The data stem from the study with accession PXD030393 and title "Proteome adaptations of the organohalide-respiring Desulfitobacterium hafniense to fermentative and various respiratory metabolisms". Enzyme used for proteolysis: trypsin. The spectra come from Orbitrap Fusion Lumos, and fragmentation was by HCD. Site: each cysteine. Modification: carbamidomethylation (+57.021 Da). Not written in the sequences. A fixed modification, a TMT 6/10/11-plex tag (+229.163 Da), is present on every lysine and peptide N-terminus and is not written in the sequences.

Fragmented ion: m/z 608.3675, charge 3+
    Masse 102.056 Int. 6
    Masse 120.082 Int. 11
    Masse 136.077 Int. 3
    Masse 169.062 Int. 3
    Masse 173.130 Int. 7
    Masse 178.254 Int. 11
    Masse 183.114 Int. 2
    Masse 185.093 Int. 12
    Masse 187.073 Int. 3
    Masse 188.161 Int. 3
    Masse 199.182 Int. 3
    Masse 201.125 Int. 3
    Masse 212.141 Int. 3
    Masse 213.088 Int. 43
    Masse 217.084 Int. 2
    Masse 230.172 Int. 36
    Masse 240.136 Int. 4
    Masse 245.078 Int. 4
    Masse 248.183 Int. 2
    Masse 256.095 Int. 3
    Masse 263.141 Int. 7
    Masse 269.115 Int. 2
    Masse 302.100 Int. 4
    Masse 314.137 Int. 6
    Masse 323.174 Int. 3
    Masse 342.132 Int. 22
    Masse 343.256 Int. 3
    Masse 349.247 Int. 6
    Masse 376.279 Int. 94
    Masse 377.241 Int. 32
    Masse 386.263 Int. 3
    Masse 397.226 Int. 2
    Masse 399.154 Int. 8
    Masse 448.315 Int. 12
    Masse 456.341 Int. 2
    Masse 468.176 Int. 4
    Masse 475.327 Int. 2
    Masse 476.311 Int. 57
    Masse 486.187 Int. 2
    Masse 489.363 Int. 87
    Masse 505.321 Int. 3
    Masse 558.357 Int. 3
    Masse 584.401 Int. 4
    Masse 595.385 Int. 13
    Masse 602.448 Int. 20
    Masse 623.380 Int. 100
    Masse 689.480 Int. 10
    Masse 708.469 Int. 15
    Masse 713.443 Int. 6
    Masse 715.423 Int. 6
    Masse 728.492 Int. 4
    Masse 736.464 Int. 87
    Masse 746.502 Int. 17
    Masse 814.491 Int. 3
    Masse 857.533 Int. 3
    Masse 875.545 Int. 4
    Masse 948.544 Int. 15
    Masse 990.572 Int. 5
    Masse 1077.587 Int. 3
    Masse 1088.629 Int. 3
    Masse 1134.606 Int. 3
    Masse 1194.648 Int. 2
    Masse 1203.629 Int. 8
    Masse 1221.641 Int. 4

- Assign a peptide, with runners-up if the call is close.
  1. FVFLPDEGSLIK 99%

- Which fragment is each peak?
  376.279 = y1, 489.363 = y2, 602.448 = y3, 689.480 = y4, 746.502 = y5, 875.545 = y6, 990.572 = y7, 377.241 = b1, 476.311 = b2, 623.380 = b3, 736.464 = b4, 948.544 = b6, 1077.587 = b7, 1134.606 = b8, 1221.641 = b9, 728.492 = y5-H2O, 857.533 = y6-H2O, 1203.629 = b9-H2O, 349.247 = a1, 448.315 = a2, 595.385 = a3, 708.469 = a4, 169.062 = int. EG-H2O, 173.130 = int. SL-CO, 183.114 = int. SL-H2O, 185.093 = int. PD-CO, 187.073 = int. EG, 201.125 = int. SL, 213.088 = int. PD, 217.084 = int. DE-CO, 245.078 = int. DE, 302.100 = int. DEG, 342.132 = int. PDE, 399.154 = int. PDEG, 486.187 = int. PDEGS, 102.056 = Imm-E, 120.082 = Imm-F, 230.172 = whole tag

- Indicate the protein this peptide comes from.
  CheC, inhibitor of MCP methylation (Dhaf_4130, B8FTP7), residues 180 to 191.